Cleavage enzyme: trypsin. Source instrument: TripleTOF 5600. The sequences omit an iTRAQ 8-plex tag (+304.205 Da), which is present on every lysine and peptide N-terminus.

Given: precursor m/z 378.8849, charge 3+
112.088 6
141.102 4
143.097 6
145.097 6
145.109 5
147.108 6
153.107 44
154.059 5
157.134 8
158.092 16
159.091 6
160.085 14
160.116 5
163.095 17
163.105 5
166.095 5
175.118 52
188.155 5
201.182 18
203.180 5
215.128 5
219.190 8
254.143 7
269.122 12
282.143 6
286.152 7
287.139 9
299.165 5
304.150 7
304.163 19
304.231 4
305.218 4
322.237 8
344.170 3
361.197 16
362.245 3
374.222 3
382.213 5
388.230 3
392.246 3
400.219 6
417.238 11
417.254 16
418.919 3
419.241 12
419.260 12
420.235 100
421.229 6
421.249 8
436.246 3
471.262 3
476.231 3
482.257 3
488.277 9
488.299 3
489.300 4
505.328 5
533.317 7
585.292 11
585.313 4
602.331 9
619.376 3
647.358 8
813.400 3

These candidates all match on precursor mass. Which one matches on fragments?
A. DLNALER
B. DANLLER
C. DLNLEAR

A, namely DLNALER. b and y ions that find a matching peak: 8 for A, 4 for B and 6 for C.

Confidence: 0.99
Fragment matches: y1 175.118, y2 304.163, y3 417.238, y4 488.277, y5 602.331, b1 420.235, b2 533.317, b3 647.358, y1-NH3 158.092, y2-H2O 286.152, y3-NH3 400.219, y5-NH3 585.292, a1 392.246, a2 505.328, a3 619.376